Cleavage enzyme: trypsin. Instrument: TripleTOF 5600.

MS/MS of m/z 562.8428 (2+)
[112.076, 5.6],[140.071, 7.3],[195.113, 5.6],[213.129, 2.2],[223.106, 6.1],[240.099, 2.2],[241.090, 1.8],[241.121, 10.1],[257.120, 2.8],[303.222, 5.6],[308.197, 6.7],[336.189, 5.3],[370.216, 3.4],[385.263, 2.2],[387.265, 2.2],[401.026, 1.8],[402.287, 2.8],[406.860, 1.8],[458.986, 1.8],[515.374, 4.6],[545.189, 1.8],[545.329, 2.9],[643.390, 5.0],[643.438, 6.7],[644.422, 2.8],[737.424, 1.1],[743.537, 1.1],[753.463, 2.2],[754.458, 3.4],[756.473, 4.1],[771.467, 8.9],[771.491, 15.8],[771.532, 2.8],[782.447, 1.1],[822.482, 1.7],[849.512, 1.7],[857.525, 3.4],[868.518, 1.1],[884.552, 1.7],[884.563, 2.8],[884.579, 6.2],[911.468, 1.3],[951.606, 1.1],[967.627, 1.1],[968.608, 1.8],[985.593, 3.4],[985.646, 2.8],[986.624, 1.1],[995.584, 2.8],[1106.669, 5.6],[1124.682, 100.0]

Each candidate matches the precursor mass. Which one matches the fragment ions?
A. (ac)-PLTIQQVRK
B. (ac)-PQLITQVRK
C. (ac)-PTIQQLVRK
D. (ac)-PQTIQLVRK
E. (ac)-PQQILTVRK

(C)

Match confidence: high, 99%
Ion assignments: 112.076 [a1] | 140.071 [b1] | 213.129 [a2] | 223.106 [b2-H2O] | 241.121 [b2] | 303.222 [y2] | 370.216 [internal-IQQ] | 385.263 [y3-NH3] | 402.287 [y3] | 515.374 [y4] | 643.438 [y5] | 754.458 [y6-NH3] | 771.491 [y6] | 822.482 [b7] | 884.579 [y7] | 967.627 [y8-H2O] | 968.608 [y8-NH3]